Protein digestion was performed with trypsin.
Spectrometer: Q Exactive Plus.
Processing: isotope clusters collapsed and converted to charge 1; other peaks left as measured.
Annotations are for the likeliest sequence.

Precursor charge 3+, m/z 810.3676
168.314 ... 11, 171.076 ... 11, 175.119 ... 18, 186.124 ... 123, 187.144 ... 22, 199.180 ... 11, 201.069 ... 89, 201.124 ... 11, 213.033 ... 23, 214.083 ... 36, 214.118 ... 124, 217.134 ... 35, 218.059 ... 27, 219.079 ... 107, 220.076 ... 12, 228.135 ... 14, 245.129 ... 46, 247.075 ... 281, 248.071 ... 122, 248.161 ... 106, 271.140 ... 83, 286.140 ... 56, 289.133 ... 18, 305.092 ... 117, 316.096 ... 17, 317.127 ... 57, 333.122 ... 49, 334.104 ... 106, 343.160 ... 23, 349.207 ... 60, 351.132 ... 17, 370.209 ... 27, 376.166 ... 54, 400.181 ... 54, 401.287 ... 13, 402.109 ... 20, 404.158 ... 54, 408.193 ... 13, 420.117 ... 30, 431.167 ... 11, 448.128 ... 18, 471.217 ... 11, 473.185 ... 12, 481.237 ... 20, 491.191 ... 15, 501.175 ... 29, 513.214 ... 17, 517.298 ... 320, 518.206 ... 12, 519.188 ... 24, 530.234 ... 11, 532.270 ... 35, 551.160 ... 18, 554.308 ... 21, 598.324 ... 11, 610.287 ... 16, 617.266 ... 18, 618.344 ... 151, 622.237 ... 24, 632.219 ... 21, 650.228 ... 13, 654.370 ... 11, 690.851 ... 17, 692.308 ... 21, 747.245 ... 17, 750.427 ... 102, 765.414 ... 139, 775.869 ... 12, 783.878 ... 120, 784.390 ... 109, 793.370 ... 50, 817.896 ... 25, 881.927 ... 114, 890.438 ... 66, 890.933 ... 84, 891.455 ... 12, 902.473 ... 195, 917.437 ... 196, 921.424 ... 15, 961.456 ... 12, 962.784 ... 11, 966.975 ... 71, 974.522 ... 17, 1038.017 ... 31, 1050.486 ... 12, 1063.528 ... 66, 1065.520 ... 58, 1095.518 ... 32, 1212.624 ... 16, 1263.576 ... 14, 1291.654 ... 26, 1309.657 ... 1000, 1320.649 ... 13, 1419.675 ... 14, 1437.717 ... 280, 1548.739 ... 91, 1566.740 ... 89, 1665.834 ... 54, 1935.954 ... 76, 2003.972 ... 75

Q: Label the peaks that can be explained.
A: y2 +TK (248.161) | y3 +T (349.207) | y5 +PA (517.298) | y6 +T (618.344) | y7 +F (765.414) | y8 +H (902.473) | y11 +PFY (1309.657) | y12 2+ +A (690.851) | y13 +G (1437.717) | y14 +E (1566.740) | y14 2+ (783.878) | y15 +V (1665.834) | y16 2+ +N (890.438) | y18 +GV (1935.954) | b2 +MD (247.075) | b3 +S (334.104) | b5 +C(cam)G (551.160) | b6 +V (650.228) | y11-H2O (1291.654) | y14-H2O (1548.739) | y16-NH3 2+ (881.927) | b3-H2O (316.096) | b6-H2O (632.219) | b7-NH3 (747.245) | a2 (219.079) | int. VN-CO (186.124) | int. VN (214.118) | int. PF-CO (217.134) | int. C(cam)G (218.059) | int. SC(cam)-CO (220.076) | int. PF (245.129) | int. SC(cam) (248.071) | int. GVN (271.140) | int. VEG (286.140) | int. SC(cam)G (305.092) | int. C(cam)GV (317.127) | int. NVE (343.160) | int. GVNV (370.209) | int. NVEG (400.181) | int. SC(cam)GV (404.158) | int. PFY (408.193) | int. DSC(cam)G (420.117) | int. C(cam)GVN (431.167) | int. PFYHFT (793.370) | y16 2+ iso1 (890.933)

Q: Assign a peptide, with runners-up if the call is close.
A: MDSC(cam)GVNVEGAPFYHFTPATTK [0.99]

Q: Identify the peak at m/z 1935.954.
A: m/z 1935.954 is identified as y18, representing the last 18 residues (GVNVEGAPFYHFTPATTK), charge 1+.

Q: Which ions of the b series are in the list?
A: b2, b3, b5 and b6.

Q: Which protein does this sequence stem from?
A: DUF35 domain-containing protein (NVIE_004950, A0A060HH56), residues 80 to 101.